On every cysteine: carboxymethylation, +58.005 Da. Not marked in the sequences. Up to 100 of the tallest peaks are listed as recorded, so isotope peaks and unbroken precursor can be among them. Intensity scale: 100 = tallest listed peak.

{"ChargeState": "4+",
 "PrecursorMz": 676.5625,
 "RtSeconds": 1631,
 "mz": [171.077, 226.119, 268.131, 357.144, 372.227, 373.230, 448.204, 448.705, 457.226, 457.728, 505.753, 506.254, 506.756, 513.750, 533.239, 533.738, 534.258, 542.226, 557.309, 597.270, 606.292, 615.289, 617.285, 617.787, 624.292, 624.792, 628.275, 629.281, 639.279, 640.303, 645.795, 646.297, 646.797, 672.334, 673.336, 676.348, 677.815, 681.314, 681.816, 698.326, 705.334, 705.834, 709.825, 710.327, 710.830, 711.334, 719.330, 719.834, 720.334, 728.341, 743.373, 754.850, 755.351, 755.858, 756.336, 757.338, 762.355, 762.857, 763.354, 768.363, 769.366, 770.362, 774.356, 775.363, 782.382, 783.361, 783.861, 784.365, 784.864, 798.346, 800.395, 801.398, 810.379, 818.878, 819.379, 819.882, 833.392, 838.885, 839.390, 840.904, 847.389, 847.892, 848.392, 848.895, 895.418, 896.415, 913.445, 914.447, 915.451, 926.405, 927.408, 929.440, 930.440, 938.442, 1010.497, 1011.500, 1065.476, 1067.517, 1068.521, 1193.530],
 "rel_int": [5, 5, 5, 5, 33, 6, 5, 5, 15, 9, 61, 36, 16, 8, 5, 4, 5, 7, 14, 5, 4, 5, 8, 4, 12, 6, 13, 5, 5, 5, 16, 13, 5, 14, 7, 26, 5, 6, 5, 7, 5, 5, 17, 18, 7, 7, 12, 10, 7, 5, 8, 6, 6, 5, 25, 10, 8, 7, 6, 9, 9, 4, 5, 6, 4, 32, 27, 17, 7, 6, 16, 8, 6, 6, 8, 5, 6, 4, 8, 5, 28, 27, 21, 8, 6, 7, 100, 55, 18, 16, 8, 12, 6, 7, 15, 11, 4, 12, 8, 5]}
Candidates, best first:
1) GAP[+15.9949]GDRGEP[+15.9949]GPP[+15.9949]GPAGFAGPP[+15.9949]GADGQPGAK, 65%
Marked peaks: y4+ = 372.227, y6+ = 557.309, y7+ = 672.334, y8+ = 743.373, y9+ = 800.395, y10+ = 913.445, y10++ = 457.226, y11+ = 1010.497, y11++ = 505.753, y12+ = 1067.517, y12++ = 534.258, y19++ = 840.904, b8+ = 756.336, b10+ = 926.405, b13+ = 1193.530, b13++ = 597.270, b14++ = 645.795, b15++ = 681.314, b16++ = 709.825, b17++ = 783.361, b18++ = 818.878, b19++ = 847.389, y9-H2O+ = 782.382, y10-NH3+ = 896.415, b17-H2O++ = 774.356, b19-NH3++ = 838.885, b24-NH3++ = 1065.476, a8+ = 728.341, internal P[+15.9949]G = 171.077, internal QP = 226.119, internal P[+15.9949]GP = 268.131, internal AP[+15.9949]GD = 357.144, internal P[+15.9949]GADGQ = 542.226, internal P[+15.9949]GDRGE = 628.275, y4+ iso1 = 373.230, y10++ iso1 = 457.728, y11++ iso1 = 506.254, y11++ iso2 = 506.756, internal P[+15.9949]GDRGE iso1 = 629.281, b14++ iso1 = 646.297, b14++ iso2 = 646.797, y7+ iso1 = 673.336, b15++ iso1 = 681.816, b16++ iso1 = 710.327, b16++ iso2 = 710.830, b16++ iso3 = 711.334, b8+ iso1 = 757.338, b17++ iso1 = 783.861, b17++ iso2 = 784.365, b17++ iso3 = 784.864, y9+ iso1 = 801.398, b18++ iso1 = 819.379, b18++ iso2 = 819.882, b19-NH3++ iso1 = 839.390, b19++ iso1 = 847.892, b19++ iso2 = 848.392, b19++ iso3 = 848.895, y10+ iso1 = 914.447, y10+ iso2 = 915.451, b10+ iso1 = 927.408, y11+ iso1 = 1011.500, y12+ iso1 = 1068.521

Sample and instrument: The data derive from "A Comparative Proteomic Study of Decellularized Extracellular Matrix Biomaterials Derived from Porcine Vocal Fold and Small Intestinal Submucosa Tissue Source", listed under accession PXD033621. Sample source (organism): Sus scrofa. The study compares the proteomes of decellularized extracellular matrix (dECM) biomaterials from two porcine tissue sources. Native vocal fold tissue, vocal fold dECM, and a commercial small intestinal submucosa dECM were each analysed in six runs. Sample details: material: vocal fold; treatment: decellularized. For digestion, trypsin was used. These spectra were measured on Orbitrap Fusion.